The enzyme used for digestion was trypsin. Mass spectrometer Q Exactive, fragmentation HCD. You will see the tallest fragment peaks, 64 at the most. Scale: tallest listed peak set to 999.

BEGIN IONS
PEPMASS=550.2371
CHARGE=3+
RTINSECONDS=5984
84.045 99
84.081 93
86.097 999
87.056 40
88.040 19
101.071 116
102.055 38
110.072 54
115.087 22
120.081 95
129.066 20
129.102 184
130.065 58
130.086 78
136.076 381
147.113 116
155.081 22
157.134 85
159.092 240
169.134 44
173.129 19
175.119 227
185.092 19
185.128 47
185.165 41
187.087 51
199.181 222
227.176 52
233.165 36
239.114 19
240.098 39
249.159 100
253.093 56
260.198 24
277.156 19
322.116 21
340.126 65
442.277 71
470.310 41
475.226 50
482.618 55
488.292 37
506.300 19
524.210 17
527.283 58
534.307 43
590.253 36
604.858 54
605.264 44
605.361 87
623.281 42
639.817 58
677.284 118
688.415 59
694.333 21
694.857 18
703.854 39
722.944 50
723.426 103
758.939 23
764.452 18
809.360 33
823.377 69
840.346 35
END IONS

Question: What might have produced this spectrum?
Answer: DHSPSVWYSDNGER - 0.99

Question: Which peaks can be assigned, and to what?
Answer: 84.045: immonium E-H2O, 87.056: immonium N, 88.040: a1, 102.055: immonium E, 110.072: immonium H, 136.076: immonium Y, 159.092: immonium W, 175.119: y1, 253.093: b2, 322.116: b3-H2O, 340.126: b3, 475.226: y4, 524.210: b5, 590.253: y5, 605.264: b6-H2O, 623.281: b6, 677.284: y6, 809.360: b7, 840.346: y7

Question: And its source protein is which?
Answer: Eukaryotic translation initiation factor 3 subunit I (TRIADDRAFT_50764, B3S673, Trichoplax adhaerens), residues 31 to 44.